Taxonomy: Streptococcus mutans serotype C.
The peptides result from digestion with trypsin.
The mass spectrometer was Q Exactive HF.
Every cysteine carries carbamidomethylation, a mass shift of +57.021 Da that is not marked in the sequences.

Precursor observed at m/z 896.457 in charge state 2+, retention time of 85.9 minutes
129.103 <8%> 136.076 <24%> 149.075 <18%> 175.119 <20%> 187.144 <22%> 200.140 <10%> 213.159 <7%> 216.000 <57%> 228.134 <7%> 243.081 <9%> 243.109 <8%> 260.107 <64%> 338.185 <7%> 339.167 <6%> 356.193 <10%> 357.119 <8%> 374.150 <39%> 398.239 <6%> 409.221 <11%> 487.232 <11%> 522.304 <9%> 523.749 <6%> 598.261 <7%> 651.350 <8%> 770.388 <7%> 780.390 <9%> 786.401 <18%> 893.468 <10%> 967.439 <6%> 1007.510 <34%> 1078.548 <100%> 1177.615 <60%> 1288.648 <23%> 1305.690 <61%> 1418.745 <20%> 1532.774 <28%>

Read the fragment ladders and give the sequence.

From precursor m/z 896.457 and charge 2+, the neutral mass comes to 1790.899 Da.

y series, C-terminal residue first, counted from water plus a proton (19.018):
y1 175.119: +156.101 = R
y2 338.185: +163.066 = Y
y3 409.221: +71.036 = A
y4 522.304: +113.083 = L/I
y5 651.350: +129.046 = E
y6 780.390: +129.040 = E
y7 893.468: +113.078 = L/I
y8 1007.510: +114.042 = N
y9 1078.548: +71.038 = A
y10 1177.615: +99.067 = V
y11 1305.690: +128.075 = Q
Last y ion to whole peptide (MH+): 486.22 = residues left unassigned

The b series goes from the N-terminus, and its starting value is a proton (1.007):
b2 260.107: +259.100 = perhaps C(+57.02) + V, or M + Q (order unknown)
b3 374.150: +114.043 = N
b4 487.232: +113.082 = L/I

From these steps alone: [259.100]NLQVANLEELAYR. Read L as L or I.

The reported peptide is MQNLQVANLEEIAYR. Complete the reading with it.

259.100 Da is MQ, whose residues add up to 259.099.
Calculated mass 1790.899 Da; observed 1790.899 Da.

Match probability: 0.99
Marked peaks: Y immonium = 136.076; y1 = 175.119; internal-NL-CO = 200.140; internal-NL = 228.134; b2-NH3 = 243.081; internal-QN = 243.109; b2 = 260.107; y2 = 338.185; internal-QNL = 356.193; b3-NH3 = 357.119; b3 = 374.150; internal-VANL = 398.239; y3 = 409.221; b4 = 487.232; y4 = 522.304; b5-NH3 = 598.261; y5 = 651.350; y6 = 780.390; y7 = 893.468; y8 = 1007.510; y9 = 1078.548; y10 = 1177.615; y11-NH3 = 1288.648; y11 = 1305.690; y12 = 1418.745